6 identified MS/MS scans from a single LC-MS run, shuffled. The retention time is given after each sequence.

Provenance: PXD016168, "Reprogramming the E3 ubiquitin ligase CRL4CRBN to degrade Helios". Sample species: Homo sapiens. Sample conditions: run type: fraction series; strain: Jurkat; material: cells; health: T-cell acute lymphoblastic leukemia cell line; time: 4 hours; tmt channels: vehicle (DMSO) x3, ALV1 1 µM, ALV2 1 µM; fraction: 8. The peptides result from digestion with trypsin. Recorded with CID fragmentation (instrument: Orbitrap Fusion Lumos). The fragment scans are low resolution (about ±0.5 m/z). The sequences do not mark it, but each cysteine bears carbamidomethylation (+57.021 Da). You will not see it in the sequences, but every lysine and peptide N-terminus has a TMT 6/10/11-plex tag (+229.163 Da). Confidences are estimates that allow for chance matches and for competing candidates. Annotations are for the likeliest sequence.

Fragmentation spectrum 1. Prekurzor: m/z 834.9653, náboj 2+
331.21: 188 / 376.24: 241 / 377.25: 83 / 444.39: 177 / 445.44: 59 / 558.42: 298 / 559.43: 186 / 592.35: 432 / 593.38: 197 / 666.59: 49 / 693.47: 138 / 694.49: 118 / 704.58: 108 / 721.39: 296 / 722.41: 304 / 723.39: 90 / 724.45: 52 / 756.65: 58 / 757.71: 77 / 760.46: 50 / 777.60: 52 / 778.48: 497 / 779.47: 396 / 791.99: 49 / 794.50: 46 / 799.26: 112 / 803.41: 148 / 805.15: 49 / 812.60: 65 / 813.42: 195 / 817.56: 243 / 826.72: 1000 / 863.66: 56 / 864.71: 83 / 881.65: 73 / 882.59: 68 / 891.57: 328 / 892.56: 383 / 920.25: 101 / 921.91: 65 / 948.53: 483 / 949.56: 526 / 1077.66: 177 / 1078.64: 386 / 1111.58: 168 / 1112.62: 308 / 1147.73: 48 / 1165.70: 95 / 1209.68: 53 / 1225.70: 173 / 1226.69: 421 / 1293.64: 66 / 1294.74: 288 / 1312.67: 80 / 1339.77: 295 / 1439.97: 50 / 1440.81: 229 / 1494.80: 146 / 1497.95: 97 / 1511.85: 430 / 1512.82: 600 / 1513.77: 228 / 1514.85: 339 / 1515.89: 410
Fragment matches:
m/z 331.21: b1
m/z 376.24: y1
m/z 377.25: y1 iso1
m/z 444.39: b2
m/z 445.44: b2 iso1
m/z 558.42: b3
m/z 592.35: y3
m/z 593.38: y3 iso1
m/z 693.47: a4
m/z 721.39: y4 or b4
m/z 778.48: y5 or b5
m/z 863.66: a6
m/z 891.57: y6
m/z 948.53: y7
m/z 1077.66: b8
m/z 1111.58: y8
m/z 1147.73: b9-NH3
m/z 1225.70: y9
m/z 1293.64: b10
Possible identities:
  TLNYGLGESEK (prob. 0.99)
RT: 74.0 min

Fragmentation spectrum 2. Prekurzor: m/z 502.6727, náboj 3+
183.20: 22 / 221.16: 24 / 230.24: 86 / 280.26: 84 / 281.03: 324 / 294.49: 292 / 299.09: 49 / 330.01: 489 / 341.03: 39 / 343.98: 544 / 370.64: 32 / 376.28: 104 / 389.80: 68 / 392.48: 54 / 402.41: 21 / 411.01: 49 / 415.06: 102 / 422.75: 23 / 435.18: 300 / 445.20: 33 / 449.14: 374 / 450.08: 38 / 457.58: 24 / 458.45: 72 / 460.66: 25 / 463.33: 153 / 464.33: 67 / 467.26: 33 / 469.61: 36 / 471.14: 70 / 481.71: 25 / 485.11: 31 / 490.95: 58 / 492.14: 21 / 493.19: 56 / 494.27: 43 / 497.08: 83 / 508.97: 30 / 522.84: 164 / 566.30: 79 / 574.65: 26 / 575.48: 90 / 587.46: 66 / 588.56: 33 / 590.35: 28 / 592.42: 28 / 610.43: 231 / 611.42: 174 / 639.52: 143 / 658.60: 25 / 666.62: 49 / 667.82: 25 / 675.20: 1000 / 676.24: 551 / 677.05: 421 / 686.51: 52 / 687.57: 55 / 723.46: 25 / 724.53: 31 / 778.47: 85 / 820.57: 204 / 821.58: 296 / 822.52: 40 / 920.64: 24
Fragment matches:
m/z 294.49: b1^2+
m/z 343.98: b2^2+
m/z 376.28: y1
m/z 411.01: y5^2+
m/z 449.14: b4^2+
m/z 463.33: y2
m/z 497.08: p-H2O^3+
m/z 522.84: b5^2+
m/z 587.46: b1
m/z 588.56: b1 iso1
m/z 592.42: y3-H2O
m/z 610.43: y3
m/z 658.60: a2
m/z 686.51: b2
m/z 723.46: y4
m/z 820.57: y5
Possible identities:
  KVPIFSK (prob. 0.99)
RT: 88.3 min

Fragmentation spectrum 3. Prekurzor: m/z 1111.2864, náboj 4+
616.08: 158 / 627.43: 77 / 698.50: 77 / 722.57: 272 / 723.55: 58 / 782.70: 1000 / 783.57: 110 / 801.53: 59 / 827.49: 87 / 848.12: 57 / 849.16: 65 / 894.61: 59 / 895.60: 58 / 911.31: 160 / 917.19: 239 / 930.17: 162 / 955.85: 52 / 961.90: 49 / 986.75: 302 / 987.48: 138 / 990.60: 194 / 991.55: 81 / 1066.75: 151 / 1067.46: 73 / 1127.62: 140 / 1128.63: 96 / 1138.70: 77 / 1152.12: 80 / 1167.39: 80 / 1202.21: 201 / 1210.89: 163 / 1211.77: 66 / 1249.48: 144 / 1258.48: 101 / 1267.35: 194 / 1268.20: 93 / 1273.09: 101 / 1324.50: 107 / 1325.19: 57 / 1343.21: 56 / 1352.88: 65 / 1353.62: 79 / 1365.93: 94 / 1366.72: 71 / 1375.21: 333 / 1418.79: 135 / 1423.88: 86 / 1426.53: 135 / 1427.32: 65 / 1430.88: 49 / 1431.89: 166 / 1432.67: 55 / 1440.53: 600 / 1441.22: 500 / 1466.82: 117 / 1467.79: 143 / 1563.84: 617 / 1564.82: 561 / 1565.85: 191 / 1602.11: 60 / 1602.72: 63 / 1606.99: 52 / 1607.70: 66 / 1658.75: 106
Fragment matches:
m/z 616.08: b9^2+
m/z 698.50: y6
m/z 722.57: b11^2+
m/z 782.70: y13^2+
m/z 801.53: b5
m/z 827.49: y7
m/z 848.12: y14^2+
m/z 894.61: b14^2+
m/z 930.17: b15^2+
m/z 986.75: b16^2+
m/z 990.60: y8
m/z 991.55: y8 iso1
m/z 1066.75: b17^2+
m/z 1127.62: y9
m/z 1128.63: y9 iso1
m/z 1138.70: b19^2+
m/z 1167.39: b20^2+
m/z 1210.89: b21^2+
m/z 1267.35: b22^2+
m/z 1324.50: b23^2+
m/z 1365.93: b24-H2O^2+
m/z 1440.53: b25^2+
m/z 1466.82: y12
m/z 1563.84: y13
m/z 1564.82: y13 iso1
m/z 1606.99: y29^2+
m/z 1658.75: b29^2+
Possible identities:
  NSTIRPGCDVNPSCALCGSGSINTMPPEIHYEAPLLER (prob. 0.99)
RT: 150.0 min

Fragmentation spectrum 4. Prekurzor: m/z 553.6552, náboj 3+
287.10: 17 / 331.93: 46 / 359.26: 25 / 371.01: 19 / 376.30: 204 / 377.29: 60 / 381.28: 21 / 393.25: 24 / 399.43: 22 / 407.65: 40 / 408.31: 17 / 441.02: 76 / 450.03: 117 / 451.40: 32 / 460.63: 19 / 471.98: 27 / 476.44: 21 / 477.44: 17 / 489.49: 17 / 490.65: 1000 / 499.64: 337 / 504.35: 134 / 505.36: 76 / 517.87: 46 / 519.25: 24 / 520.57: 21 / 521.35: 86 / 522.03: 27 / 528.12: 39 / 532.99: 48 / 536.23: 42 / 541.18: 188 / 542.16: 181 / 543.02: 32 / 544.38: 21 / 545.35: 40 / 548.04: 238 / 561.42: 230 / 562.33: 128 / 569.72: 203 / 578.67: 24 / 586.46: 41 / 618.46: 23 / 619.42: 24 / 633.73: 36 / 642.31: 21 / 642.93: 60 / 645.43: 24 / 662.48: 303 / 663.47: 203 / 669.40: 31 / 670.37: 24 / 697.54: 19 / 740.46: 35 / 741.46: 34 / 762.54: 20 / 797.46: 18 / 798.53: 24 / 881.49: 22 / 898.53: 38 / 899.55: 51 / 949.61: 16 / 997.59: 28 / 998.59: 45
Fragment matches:
m/z 359.26: y1-NH3
m/z 376.30: y1
m/z 377.29: y1 iso1
m/z 381.28: y5^2+
m/z 450.03: b8^2+
m/z 490.65: b9-H2O^2+
m/z 499.64: b9^2+
m/z 504.35: y2
m/z 544.38: y3-NH3
m/z 545.35: y9^2+
m/z 548.04: p-H2O^3+
m/z 561.42: y3
m/z 645.43: y4-NH3
m/z 662.48: y4
m/z 669.40: b5
m/z 740.46: b6
m/z 797.46: b7
m/z 898.53: b8
m/z 997.59: b9
Possible identities:
  GPGEVAGTVTGQK (prob. 0.99)
RT: 45.6 min

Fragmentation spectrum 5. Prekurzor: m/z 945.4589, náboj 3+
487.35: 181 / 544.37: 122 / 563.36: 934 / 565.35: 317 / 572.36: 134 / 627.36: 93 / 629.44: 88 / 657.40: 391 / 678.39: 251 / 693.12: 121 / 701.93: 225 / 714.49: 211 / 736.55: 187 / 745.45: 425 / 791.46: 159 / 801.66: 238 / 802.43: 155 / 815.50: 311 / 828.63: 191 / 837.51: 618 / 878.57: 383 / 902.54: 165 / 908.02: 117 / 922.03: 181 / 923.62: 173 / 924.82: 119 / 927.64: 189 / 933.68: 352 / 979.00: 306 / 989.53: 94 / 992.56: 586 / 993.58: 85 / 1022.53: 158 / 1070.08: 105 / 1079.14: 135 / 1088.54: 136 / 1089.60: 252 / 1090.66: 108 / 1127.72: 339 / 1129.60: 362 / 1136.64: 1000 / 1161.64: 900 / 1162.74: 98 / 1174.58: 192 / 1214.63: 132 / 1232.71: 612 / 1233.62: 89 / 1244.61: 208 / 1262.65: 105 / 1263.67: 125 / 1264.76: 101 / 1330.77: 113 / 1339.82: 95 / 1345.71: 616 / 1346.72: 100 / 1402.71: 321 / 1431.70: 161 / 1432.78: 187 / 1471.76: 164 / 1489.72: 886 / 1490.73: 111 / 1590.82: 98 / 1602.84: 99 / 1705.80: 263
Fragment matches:
m/z 487.35: b3
m/z 544.37: b4
m/z 563.36: y5
m/z 565.35: y10^2+
m/z 629.44: a5
m/z 657.40: b5
m/z 678.39: y6
m/z 701.93: y13^2+
m/z 714.49: b6
m/z 736.55: b15-H2O^2+ or y14-H2O^2+
m/z 745.45: y14^2+ or b15^2+
m/z 791.46: y7
m/z 815.50: b7
m/z 828.63: y16-H2O^2+
m/z 837.51: y16^2+
m/z 878.57: y8
m/z 902.54: b8
m/z 922.03: b18^2+
m/z 923.62: y18^2+
m/z 979.00: b19^2+
m/z 989.53: b9
m/z 992.56: y9
m/z 993.58: y9 iso1
m/z 1022.53: b20^2+
m/z 1070.08: b21-H2O^2+
m/z 1079.14: b21^2+
m/z 1089.60: y22^2+
m/z 1127.72: b22-H2O^2+
m/z 1129.60: y10
m/z 1136.64: b22^2+
m/z 1161.64: b11
m/z 1162.74: b11 iso1
m/z 1174.58: y24^2+
m/z 1214.63: b12-H2O or b24-H2O^2+
m/z 1232.71: b12
m/z 1233.62: b12 iso1
m/z 1244.61: y11
m/z 1330.77: b26^2+
m/z 1345.71: y12
m/z 1346.72: y12 iso1
m/z 1402.71: y13
m/z 1432.78: b14
m/z 1471.76: b15-H2O or y14-H2O
m/z 1489.72: y14
m/z 1490.73: y14 iso1
m/z 1590.82: b16
m/z 1602.84: y15
m/z 1705.80: b17
Possible identities:
  AGEGLGTSSGDAISGTDHNSLDSSLTR (prob. 0.99)
RT: 63.5 min

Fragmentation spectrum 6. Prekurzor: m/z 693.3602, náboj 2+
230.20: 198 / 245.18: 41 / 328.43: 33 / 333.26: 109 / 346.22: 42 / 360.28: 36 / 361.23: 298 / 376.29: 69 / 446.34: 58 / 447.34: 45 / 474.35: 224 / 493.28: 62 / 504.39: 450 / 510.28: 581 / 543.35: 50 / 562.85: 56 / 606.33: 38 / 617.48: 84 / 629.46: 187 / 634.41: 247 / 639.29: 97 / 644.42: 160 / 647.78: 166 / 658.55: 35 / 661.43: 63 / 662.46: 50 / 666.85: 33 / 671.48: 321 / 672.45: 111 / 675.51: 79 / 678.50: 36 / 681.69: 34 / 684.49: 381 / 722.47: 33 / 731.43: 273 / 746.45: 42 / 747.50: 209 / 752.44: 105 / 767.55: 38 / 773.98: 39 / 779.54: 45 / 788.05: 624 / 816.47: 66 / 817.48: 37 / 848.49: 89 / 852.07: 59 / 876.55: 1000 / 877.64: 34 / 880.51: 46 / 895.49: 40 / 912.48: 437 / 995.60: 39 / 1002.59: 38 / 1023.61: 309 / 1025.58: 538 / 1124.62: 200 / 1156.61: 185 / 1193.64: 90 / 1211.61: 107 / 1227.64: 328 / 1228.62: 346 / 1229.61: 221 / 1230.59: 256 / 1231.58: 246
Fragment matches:
m/z 245.18: y2-NH3
m/z 333.26: a1
m/z 346.22: y3-NH3
m/z 361.23: b1
m/z 446.34: a2
m/z 474.35: b2
m/z 493.28: y4-NH3
m/z 510.28: y4
m/z 606.33: a3
m/z 634.41: b3
m/z 639.29: y5
m/z 684.49: p-H2O^2+
m/z 747.50: b4
m/z 752.44: y6
m/z 848.49: a5
m/z 876.55: b5
m/z 877.64: b5 iso1
m/z 895.49: y7-NH3
m/z 912.48: y7
m/z 995.60: a6
m/z 1023.61: b6
m/z 1025.58: y8
m/z 1124.62: b7
m/z 1193.64: b8-H2O
m/z 1211.61: b8
Possible identities:
  MICLEFTSR (prob. 0.99)
RT: 118.2 min